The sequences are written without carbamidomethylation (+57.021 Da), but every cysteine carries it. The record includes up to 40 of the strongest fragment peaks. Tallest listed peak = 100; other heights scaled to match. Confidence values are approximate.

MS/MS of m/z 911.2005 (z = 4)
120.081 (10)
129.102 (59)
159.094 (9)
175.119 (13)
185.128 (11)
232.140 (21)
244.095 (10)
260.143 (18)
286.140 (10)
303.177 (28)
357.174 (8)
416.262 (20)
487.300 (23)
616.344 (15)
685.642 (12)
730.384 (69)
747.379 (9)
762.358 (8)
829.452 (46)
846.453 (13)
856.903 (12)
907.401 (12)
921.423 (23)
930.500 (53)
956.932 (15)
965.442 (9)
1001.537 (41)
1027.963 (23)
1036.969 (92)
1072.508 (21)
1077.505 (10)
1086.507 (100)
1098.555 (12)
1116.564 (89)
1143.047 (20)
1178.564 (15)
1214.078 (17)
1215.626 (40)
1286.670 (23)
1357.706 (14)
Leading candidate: MKPEFESAAEVLHGDAESSGVLAAVDATVNEALAGR
Reliability: fairly confident
Runners-up: none found
Error: +1.4 ppm | Explained intensity: 83% | Bond coverage: 19 of 35 | Order taken from the database: M1-K2, P3-A16, S18-G20
Marked peaks:
175.12  y1
232.14  y2
303.18  y3
416.26  y4
487.30  y5
616.34  y6
730.38  y7
829.45  y8
930.50  y9
1001.54  y10
1116.56  y11
1215.63  y12
1286.67  y13
1357.71  y14
260.14  b2
856.90  b16++
921.42  b17++
1036.97  b20++
1086.51  b21++
1143.05  b22++
1178.56  b23++
1214.08  b24++
1098.56  y11-H2O
1027.96  b20-H2O++
185.13  LA internal
244.10  NE internal
286.14  AVD internal
357.17  AAVD internal
120.08  immonium F

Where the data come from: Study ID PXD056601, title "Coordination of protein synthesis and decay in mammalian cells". The origin of the sample is Mus musculus. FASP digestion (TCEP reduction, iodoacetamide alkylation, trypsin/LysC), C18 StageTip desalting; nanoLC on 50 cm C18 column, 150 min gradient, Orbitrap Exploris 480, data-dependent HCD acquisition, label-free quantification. Protein cleavage by trypsin. Instrument: Orbitrap Exploris 480; fragmentation: HCD.